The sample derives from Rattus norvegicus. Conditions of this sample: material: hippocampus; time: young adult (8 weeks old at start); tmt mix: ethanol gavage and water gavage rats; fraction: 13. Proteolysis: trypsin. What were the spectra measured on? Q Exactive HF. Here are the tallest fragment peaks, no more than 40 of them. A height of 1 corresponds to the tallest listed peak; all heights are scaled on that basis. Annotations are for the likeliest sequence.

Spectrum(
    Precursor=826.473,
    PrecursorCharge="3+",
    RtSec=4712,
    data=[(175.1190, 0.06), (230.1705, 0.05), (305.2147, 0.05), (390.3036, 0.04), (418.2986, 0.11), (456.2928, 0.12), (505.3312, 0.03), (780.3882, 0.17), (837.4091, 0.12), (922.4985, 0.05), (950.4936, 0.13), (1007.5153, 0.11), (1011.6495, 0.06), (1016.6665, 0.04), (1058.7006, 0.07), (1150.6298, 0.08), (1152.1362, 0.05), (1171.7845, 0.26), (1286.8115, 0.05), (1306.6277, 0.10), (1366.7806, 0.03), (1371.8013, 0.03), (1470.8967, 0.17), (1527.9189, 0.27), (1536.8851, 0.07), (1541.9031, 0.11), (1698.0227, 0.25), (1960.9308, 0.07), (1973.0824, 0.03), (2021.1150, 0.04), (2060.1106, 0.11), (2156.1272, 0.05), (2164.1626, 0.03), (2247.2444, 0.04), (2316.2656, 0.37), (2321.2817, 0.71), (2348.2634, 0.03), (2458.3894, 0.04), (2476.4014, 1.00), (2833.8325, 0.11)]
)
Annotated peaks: 175.1190 -> y1 +R, 456.2928 -> y4 +PLA, 1058.7006 -> y7 +LGK[TMTpro], 1171.7845 -> y8 +L, 1286.8115 -> y9 +D, 1470.8967 -> y11 +PS, 1527.9189 -> y12 +G, 1698.0227 -> y14 +GL, 1973.0824 -> y16 +C[Carbamidomethyl]D, 2060.1106 -> y17 +S, 418.2986 -> b1 +[TMTpro]-L, 505.3312 -> b2 +S, 780.3882 -> b4 +C[Carbamidomethyl]D, 837.4091 -> b5 +G, 950.4936 -> b6 +L, 1007.5153 -> b7 +G, 1306.6277 -> b10 +PSD, 390.3036 -> a1, 922.4985 -> a6, 305.2147 -> whole tag
Peptide: [TMTpro]-LSC[Carbamidomethyl]DGLGPSDLLGK[TMTpro]PLAR (confident)
Modified residues: a TMTpro tag on the N-terminus, carbamidomethylation on C3 and a TMTpro tag on K14; Molecular formula: C96[13C]14H187N25[15N]4O32S; Share of listed intensity explained: 43%; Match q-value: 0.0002; Observed mass: 2476.397 Da